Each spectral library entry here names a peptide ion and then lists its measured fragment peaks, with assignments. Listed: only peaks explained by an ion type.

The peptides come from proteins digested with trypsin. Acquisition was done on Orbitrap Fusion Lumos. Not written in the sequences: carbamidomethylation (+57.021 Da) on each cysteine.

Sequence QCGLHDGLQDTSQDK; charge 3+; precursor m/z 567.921
101.071[0.23] "a1"
110.071[0.25] "immonium H"
129.102[0.18] "y1-H2O"
130.086[0.10] "y1-NH3"
147.113[0.17] "y1"
253.092[0.06] "int HD"
262.140[0.24] "y2"
272.070[0.12] "b2-NH3"
286.139[0.07] "int DGL"
289.628[0.07] "b5-H2O++"
308.170[0.07] "int GLH"
347.142[0.21] "b6-H2O++"
347.638[0.18] "b6-NH3++"
372.187[0.07] "y3-H2O"
373.170[0.11] "y3-NH3"
441.192[0.18] "b8++"
477.230[0.17] "y4"
578.274[0.43] "y5"
613.770[0.07] "y11-NH3++"
622.285[0.12] "y11++"
675.288[0.09] "y6-H2O"
693.299[0.71] "y6"
750.295[0.68] "b7-H2O"
751.280[1.00] "b7-NH3"
803.350[0.20] "y7-H2O"
804.336[0.35] "y7-NH3"
821.361[0.23] "y7"
864.370[0.39] "b8-NH3"
881.395[0.06] "b8"
991.442[0.16] "b9-H2O"
991.468[0.13] "y9"
992.429[0.06] "b9-NH3"
1106.463[0.20] "b10-H2O"
1106.490[0.16] "y10"
1573.680[0.16] "y14"
Probability correct: 0.99

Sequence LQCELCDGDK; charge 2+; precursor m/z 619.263
102.054[0.02] "immonium E"
129.102[0.07] "y1-H2O"
130.086[0.05] "y1-NH3"
133.043[0.04] "immonium C(cam)"
147.113[0.10] "y1"
214.154[0.03] "a2"
225.123[0.11] "b2-NH3"
242.149[0.28] "b2"
272.069[0.07] "int CE-H2O"
290.080[0.08] "int CE"
319.160[0.18] "y3"
385.153[0.03] "b3-NH3"
402.177[0.04] "b3"
403.166[0.12] "int CEL"
434.186[0.13] "y4"
514.189[0.03] "b4-NH3"
594.218[0.36] "y5"
707.302[0.33] "y6"
818.337[0.06] "y7-H2O"
836.341[0.16] "y7"
979.351[0.10] "y8-NH3"
996.373[1.00] "y8"
1106.426[0.25] "y9-H2O"
1107.405[0.17] "y9-NH3"
Probability correct: 0.99

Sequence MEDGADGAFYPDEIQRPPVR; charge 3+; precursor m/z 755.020
104.053[0.13] "immonium M"
120.080[0.04] "immonium F"
136.075[0.04] "immonium Y"
173.055[0.04] "int DG"
175.118[0.08] "y1"
233.095[0.21] "a2"
244.093[0.09] "int DGA"
261.090[0.11] "b2"
276.133[0.03] "int GAF"
284.086[0.02] "int EDG-H2O"
302.097[0.03] "int EDG"
373.135[0.02] "int EDGA"
376.117[0.04] "b3"
433.268[0.02] "y7++"
468.292[0.14] "y4"
555.307[0.03] "y9++"
595.313[0.02] "y10-NH3++"
865.538[0.02] "y7"
871.929[0.03] "y15-NH3++"
994.577[0.29] "y8"
1057.493[0.03] "y19-H2O++"
1092.573[0.02] "y9-NH3"
1188.639[0.11] "y10-H2O"
1206.657[0.35] "y10"
1352.694[0.02] "y11-NH3"
1369.722[0.23] "y11"
1516.788[0.40] "y12"
1587.826[0.16] "y13"
1644.846[1.00] "y14"
1759.871[0.53] "y15"
1830.906[0.10] "y16"
1887.931[0.42] "y17"
1985.933[0.05] "y18-NH3"
2002.954[0.53] "y18"
2131.998[0.10] "y19"
Probability correct: 0.99

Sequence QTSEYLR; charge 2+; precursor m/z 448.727
101.070[0.08] "a1"
102.054[0.08] "immonium E"
112.086[0.03] "immonium R-NH3"
136.075[0.13] "immonium Y"
158.092[0.07] "y1-NH3"
171.076[0.05] "int TS-H2O"
175.118[0.47] "y1"
189.087[0.09] "int TS"
199.071[0.11] "int SE-H2O"
202.118[0.04] "a2"
212.103[0.13] "b2-H2O"
213.087[0.04] "b2-NH3"
217.081[0.13] "int SE"
271.177[0.07] "y2-NH3"
288.203[0.22] "y2"
299.136[0.03] "b3-H2O"
380.147[0.06] "int SEY"
428.178[0.07] "b4-H2O"
434.238[0.06] "y3-NH3"
451.265[0.73] "y3"
562.292[0.14] "y4-H2O"
580.306[0.28] "y4"
591.239[0.07] "b5-H2O"
649.334[0.07] "y5-H2O"
667.338[1.00] "y5"
750.370[0.07] "y6-H2O"
768.387[0.20] "y6"
Probability correct: 0.99